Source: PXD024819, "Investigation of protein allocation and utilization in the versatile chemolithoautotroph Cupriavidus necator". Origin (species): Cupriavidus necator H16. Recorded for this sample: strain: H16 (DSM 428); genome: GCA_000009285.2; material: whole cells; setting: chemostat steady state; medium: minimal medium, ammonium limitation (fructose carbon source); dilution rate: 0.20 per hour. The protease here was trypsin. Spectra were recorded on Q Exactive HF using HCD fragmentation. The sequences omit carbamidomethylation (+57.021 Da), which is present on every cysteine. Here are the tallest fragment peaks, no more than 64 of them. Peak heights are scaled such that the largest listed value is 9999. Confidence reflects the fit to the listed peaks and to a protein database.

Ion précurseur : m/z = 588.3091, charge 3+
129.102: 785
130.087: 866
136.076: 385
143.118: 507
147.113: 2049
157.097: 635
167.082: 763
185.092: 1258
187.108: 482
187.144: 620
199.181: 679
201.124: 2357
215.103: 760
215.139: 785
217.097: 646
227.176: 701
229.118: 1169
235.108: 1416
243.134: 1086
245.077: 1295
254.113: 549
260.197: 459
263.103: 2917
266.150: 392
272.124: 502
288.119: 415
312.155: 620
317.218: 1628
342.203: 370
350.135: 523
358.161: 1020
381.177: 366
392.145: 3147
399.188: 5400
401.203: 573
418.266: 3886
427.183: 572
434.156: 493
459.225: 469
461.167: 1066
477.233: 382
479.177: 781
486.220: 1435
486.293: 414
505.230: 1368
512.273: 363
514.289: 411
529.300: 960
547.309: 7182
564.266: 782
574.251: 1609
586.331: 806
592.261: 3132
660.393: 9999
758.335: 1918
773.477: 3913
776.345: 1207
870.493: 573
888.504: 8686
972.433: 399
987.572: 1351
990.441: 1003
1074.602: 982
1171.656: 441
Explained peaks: 147.11 -> y1, 260.20 -> y2, 317.22 -> y3, 418.27 -> y4, 547.31 -> y5, 660.39 -> y6, 773.48 -> y7, 888.50 -> y8, 987.57 -> y9, 1074.60 -> y10, 1171.66 -> y11, 586.33 -> y11++, 263.10 -> b2, 392.15 -> b3, 505.23 -> b4, 592.26 -> b5, 776.35 -> b7, 990.44 -> b9, 129.10 -> y1-H2O, 130.09 -> y1-NH3, 201.12 -> y4-NH3++, 529.30 -> y5-H2O, 870.49 -> y8-H2O, 574.25 -> b5-H2O, 758.34 -> b7-H2O, 972.43 -> b9-H2O, 235.11 -> a2, 477.23 -> a4, 564.27 -> a5, 157.10 -> int. SP-CO, 167.08 -> int. SP-H2O, 185.09 -> int. SP, 187.11 -> int. SV, 199.18 -> int. LL-CO, 215.10 -> int. VD, 215.14 -> int. EL-CO, 227.18 -> int. LL, 229.12 -> int. DL, 243.13 -> int. EL, 245.08 -> int. DE, 254.11 -> int. SPS-H2O, 272.12 -> int. SPS, 288.12 -> int. ETG, 342.20 -> int. DLL, 358.16 -> int. DEL, 399.19 -> int. PSVD, 401.20 -> int. LETG, 512.27 -> int. PSVDL
Match: FDELSPSVDLLETGIK
Reliability: 0.99
Formula: C79H127N17O28
Calculated mass: 1761.9036 Da
Precursor mass error: +1.0 ppm
Matched intensity: 90%
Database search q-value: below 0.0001
Species: Cupriavidus necator
Neutral mass: 1761.905 Da